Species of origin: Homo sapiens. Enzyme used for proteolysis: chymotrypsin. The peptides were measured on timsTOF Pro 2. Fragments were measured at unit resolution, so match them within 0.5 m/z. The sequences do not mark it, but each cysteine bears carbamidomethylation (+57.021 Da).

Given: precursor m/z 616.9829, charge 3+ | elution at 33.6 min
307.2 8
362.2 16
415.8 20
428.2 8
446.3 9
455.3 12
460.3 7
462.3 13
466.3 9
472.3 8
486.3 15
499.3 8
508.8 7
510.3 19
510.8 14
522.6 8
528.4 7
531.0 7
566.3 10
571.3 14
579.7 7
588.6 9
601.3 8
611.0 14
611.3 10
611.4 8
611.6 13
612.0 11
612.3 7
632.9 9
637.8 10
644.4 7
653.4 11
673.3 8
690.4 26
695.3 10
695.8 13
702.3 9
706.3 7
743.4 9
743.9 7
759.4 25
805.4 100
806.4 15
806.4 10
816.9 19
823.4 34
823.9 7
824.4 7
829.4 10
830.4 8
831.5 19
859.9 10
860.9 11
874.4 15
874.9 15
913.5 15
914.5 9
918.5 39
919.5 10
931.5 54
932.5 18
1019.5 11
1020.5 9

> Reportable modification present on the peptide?
Negative.

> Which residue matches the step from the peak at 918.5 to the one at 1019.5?
Observed difference: 101.0. Matching residue: threonine (T). Residue mass: 101.0.

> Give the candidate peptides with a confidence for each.
IKGFPTDATLDDIKEW
Probability: 99%

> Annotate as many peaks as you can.
415.8 b8++ | 428.2 b4-H2O+ | 446.3 b4+ | 462.3 y3+ | 466.3 b9++ | 510.3 y8++ | 571.3 b11-H2O++ | 611.0 parent-H2O+++ | 637.8 b12++ | 644.4 b6+ | 673.3 y5-NH3+ | 690.4 y5+ | 702.3 y12++ | 759.4 b7+ | 805.4 y6+ | 806.4 y6+ isotope | 913.5 b9-H2O+ | 914.5 b9-H2O+ isotope | 918.5 y7+ | 919.5 y7+ isotope | 931.5 b9+ | 932.5 b9+ isotope | 1019.5 y8+